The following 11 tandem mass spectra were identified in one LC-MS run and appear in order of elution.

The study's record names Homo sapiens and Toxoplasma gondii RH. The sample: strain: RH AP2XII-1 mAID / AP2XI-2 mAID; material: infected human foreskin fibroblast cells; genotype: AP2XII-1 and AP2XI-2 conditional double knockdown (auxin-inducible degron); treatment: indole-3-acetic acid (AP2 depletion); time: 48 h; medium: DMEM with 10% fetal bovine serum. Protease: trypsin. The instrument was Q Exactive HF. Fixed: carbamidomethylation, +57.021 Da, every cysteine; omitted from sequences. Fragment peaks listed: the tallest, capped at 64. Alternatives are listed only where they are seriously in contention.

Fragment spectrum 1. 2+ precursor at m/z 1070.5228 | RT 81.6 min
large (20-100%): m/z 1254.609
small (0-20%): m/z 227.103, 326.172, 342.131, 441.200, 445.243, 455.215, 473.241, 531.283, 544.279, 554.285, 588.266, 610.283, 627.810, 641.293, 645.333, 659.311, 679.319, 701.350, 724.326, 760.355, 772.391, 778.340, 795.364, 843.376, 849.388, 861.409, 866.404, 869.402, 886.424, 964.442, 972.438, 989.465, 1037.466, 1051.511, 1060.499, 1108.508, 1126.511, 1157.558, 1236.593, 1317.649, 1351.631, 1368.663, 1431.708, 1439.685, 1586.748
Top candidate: IDPEVFANPPAQTDNAAGNAK
Estimated confidence: 99%
Modifications: none
Precursor mass error: +3.6 ppm
Cleavages seen: 13 of 20
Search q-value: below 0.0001
Observed mass: 2139.031 Da
Assigned peaks:
1254.609  y13
1157.558  y12
1236.593  y13-18
1368.663  y14
1586.748  y16
627.810  y13^2+
1060.499  y11
1439.685  y15
861.409  y9
326.172  b3
772.391  b7
645.333  y7
1351.631  y14-17
554.285  b5
610.283  internal PPAQTD
227.103  internal PE
989.465  y10
886.424  b8
760.355  y8
473.241  internal PEVF
544.279  internal PEVFA
701.350  b6
342.131  internal DPE
455.215  b4
972.438  y10-17
869.402  b8-17
441.200  internal DPEV
531.283  y6

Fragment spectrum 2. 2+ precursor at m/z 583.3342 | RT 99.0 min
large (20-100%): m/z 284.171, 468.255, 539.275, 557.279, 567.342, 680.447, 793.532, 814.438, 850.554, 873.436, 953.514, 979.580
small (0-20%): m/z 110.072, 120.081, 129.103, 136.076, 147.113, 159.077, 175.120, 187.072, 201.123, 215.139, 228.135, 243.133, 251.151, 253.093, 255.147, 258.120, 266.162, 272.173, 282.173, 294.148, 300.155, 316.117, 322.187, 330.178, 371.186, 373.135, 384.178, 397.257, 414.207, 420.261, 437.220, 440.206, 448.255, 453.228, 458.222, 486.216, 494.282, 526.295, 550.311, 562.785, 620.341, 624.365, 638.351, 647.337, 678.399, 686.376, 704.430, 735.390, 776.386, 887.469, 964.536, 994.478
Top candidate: DAEGLLVAIHK
Estimated confidence: 99%
Modifications: none
Precursor mass error: +3.1 ppm
Cleavages seen: 7 of 10
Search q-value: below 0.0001
Observed mass: 1164.654 Da
Assigned peaks:
850.554  y8
680.447  y6
284.171  y2
793.532  y7
187.072  b2
486.216  b5
159.077  a2
373.135  b4
266.162  y2-18
110.072  immonium H
129.103  y1-18
397.257  y3
322.187  internal AIH
147.113  y1
458.222  a5
300.155  internal EGL
316.117  b3

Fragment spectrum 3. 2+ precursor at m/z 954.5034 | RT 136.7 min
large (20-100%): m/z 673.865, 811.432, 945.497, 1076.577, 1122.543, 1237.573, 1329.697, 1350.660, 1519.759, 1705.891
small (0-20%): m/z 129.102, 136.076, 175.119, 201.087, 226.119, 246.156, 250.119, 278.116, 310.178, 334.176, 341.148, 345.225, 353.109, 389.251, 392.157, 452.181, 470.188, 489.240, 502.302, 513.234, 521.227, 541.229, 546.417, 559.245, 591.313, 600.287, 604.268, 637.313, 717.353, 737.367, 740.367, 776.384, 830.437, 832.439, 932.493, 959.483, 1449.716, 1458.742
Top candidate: GLYVEGGRPQLFSDTIR
Estimated confidence: 90%
Modifications: none
Precursor mass error: +1.1 ppm
Cleavages seen: 6 of 16
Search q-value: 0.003
Observed mass: 1906.992 Da
Assigned peaks:
1519.759  b14
1076.577  y9
945.497  precursor-18^2+
1329.697  y12-17
673.865  y12^2+
1458.742  y13-17
832.439  b8
389.251  y3
175.119  y1
334.176  b3
136.076  immonium Y
591.313  y5
226.119  internal PQ

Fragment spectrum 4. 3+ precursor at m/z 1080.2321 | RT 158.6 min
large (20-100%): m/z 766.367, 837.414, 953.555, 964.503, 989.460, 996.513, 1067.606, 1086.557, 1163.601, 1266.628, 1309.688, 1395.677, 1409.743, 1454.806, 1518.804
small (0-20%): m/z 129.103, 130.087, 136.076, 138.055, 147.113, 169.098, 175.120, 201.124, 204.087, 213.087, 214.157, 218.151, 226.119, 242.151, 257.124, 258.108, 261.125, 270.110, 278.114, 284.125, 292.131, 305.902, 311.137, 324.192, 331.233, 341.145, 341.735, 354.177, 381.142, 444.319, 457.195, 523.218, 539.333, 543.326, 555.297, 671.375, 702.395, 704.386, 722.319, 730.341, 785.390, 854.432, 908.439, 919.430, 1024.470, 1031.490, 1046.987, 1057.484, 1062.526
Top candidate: QIVAEQNAAAIAAEGPDAPQQSTVTM[Oxidation]SVLLAK
Estimated confidence: 90%
Modifications: oxidation on M26
Precursor mass error: +6.0 ppm
Cleavages seen: 8 of 31
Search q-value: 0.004
Observed mass: 3237.674 Da
Assigned peaks:
1518.804  y14
996.513  b10
837.414  b8-17
1163.601  b12-17
766.367  b7-17
854.432  b8
702.395  y13-18^2+
908.439  b9-17
444.319  y4
354.177  internal PQQ
257.124  internal NAA
331.233  y3
218.151  y2
284.125  internal EGP
129.103  y1-18
258.108  internal AEG
270.110  internal GPD
341.145  internal GPDA
324.192  b3-17
201.124  y2-17
242.151  b2
214.157  a2
130.087  y1-17
147.113  y1

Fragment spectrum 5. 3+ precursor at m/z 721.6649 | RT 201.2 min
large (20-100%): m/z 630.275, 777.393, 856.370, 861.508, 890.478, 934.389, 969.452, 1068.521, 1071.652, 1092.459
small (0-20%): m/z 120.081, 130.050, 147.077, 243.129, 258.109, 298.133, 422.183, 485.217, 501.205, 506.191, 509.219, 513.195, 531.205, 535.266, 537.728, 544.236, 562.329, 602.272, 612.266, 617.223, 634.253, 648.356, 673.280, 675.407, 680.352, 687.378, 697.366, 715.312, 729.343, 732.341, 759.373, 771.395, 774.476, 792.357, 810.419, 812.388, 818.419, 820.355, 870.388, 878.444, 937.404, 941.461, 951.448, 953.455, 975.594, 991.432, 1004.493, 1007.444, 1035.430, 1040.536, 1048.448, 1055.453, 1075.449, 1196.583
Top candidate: KGDDDVPELVQNFEDVSEQ
Estimated confidence: 90%
Modifications: none
Precursor mass error: +3.6 ppm
Cleavages seen: 8 of 18
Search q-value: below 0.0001
Observed mass: 2161.973 Da
Assigned peaks:
969.452  b9
856.370  b8
1068.521  b10
630.275  b6
941.461  a9
1196.583  b11
951.448  b9-18
147.077  y1
531.205  b5
506.191  internal NFED
513.195  b5-18
729.343  b13^2+
130.050  y1-17
258.109  y2-18
120.081  immonium F
612.266  b6-18
Probably co-isolated: REEEEFNTGPLSVLTQSVK/3 at m/z 721.70, with b4 544.236, b5 673.280, y6 675.407, y7 774.476, y8 861.508, b7 934.389, b9 1092.459

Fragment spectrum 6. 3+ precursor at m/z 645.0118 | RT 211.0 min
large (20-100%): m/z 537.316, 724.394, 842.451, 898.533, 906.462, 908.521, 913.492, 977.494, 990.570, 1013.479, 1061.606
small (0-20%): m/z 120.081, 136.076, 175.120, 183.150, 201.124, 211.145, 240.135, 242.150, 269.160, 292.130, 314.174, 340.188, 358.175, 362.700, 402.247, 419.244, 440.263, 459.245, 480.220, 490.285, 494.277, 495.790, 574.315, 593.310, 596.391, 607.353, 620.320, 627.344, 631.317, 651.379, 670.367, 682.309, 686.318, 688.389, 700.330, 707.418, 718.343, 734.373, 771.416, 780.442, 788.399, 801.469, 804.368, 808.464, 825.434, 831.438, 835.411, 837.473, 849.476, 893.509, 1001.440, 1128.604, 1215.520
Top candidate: ASVLSSLGAAVAATNAM[Oxidation]VQR
Estimated confidence: 90%
Modifications: oxidation on M17
Precursor mass error: +1.9 ppm
Cleavages seen: 7 of 19
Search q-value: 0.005
Observed mass: 1932.014 Da
Assigned peaks:
913.492  y9-64
977.494  y9
906.462  y8
842.451  y8-64
835.411  y7
734.373  y6
771.416  y7-64
670.367  y6-64
620.320  y5
175.120  y1
240.135  b3-18
402.247  y3

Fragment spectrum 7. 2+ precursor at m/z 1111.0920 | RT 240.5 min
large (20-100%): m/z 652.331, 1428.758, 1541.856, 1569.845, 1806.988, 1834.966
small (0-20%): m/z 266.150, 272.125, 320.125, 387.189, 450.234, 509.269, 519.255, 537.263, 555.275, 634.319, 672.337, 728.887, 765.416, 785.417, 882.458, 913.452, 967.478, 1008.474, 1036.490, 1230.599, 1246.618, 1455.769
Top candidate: FGDLLSSCRPLPILPPAPSSP
Estimated confidence: 90%
Modifications: only the fixed ones
Precursor mass error: +3.7 ppm
Cleavages seen: 8 of 20
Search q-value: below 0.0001
Observed mass: 2220.169 Da
Assigned peaks:
1569.845  b14
1541.856  a14
652.331  y7
1806.988  a17
1834.966  b17
1246.618  b11
1036.490  b9
387.189  y4
537.263  y6-18
765.416  y8
555.275  y6
672.337  b12^2+
266.150  internal PPA
272.125  y3-18
728.887  b13^2+
785.417  b14^2+
450.234  internal PPAPS
320.125  b3
634.319  y7-18

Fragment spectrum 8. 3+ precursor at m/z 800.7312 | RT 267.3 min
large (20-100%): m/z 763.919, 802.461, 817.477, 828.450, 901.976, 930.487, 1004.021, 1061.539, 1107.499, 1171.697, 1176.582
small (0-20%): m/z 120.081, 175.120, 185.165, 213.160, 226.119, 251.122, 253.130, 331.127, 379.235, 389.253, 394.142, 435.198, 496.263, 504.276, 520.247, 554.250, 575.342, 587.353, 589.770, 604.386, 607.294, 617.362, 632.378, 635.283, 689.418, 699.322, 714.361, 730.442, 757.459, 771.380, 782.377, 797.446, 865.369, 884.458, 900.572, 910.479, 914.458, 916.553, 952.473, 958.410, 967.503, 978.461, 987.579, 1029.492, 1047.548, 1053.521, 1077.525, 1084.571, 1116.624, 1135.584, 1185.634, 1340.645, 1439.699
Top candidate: MFDFGFEPQVTSIIASSRPDR
Estimated confidence: 90%
Modifications: none
Precursor mass error: +5.7 ppm
Cleavages seen: 7 of 20
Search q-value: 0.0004
Observed mass: 2399.172 Da
Assigned peaks:
763.919  y14^2+
1061.539  y19^2+
1004.021  y18^2+
930.487  y17^2+
828.450  y15^2+
901.976  y16^2+
1185.634  y11-17
1084.571  y10-17
394.142  b3
251.122  a2
771.380  y7-17
884.458  y8-17
120.081  immonium F
175.120  y1
226.119  internal PQ

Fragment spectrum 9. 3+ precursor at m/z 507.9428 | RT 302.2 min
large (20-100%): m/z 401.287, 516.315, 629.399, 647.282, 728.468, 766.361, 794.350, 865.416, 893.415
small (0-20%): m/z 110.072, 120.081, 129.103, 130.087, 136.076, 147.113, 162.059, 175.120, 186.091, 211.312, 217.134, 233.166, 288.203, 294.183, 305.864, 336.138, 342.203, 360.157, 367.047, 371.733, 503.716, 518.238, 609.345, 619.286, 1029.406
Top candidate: RTMEEFVIDLLR
Estimated confidence: 99%
Modifications: none
Precursor mass error: +2.9 ppm
Cleavages seen: 8 of 11
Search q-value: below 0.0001
Observed mass: 1520.807 Da
Assigned peaks:
794.350  b6
629.399  y5
647.282  b5
516.315  y4
766.361  a6
893.415  b7
728.468  y6
401.287  y3
619.286  a5
518.238  b4
120.081  immonium F
175.120  y1
342.203  internal IDL
288.203  y2

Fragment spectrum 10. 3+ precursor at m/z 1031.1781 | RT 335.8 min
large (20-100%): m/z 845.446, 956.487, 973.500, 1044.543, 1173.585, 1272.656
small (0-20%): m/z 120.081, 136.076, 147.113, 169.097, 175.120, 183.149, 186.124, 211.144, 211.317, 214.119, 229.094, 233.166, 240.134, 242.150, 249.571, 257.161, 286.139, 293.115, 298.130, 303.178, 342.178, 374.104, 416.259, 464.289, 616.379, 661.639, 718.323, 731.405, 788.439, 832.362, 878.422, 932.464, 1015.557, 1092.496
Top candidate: NVEDM[Oxidation]VQFINNILDGTVEAQGGDSILQR
Estimated confidence: 99%
Modifications: oxidation on M5
Precursor mass error: +6.4 ppm
Cleavages seen: 14 of 27
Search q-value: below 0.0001
Observed mass: 3090.512 Da
Assigned peaks:
1173.585  y11
1044.543  y10
845.446  y8
1272.656  y12
973.500  y9
956.487  y9-17
616.379  y5
1092.496  b9
788.439  y7
832.362  b7
731.405  y6
342.178  internal INN
416.259  y3
186.124  a2
175.120  y1
214.119  b2
242.150  internal LQ
120.081  immonium F
303.178  y2
286.139  internal LDG
229.094  internal NN

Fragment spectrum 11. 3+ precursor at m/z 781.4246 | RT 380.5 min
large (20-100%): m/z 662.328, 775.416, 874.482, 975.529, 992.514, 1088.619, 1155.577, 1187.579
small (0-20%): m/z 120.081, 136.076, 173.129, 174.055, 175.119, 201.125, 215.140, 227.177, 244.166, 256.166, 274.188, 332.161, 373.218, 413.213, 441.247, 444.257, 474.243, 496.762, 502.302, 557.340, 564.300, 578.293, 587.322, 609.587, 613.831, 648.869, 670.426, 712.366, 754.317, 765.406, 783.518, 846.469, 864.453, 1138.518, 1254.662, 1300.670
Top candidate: LEGNLHTVQYVLTVLCEVVR
Estimated confidence: 99%
Modifications: only the fixed ones
Precursor mass error: +2.4 ppm
Cleavages seen: 11 of 19
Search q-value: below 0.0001
Observed mass: 2341.252 Da
Assigned peaks:
1088.619  y9
975.529  y8
775.416  y6
1155.577  b10
992.514  b9
874.482  y7
662.328  y5
1254.662  b11
864.453  b8
578.293  b10^2+
496.762  b9^2+
502.302  y4
136.076  immonium Y
175.119  y1
215.140  a2
201.125  internal TV
274.188  y2
173.129  internal TV-28
Probably co-isolated: TATFAIAALQLIDYNINNCQVLILAPTR/4 at m/z 780.18, with y3 373.218, y4 444.257, y5 557.340, y6 670.426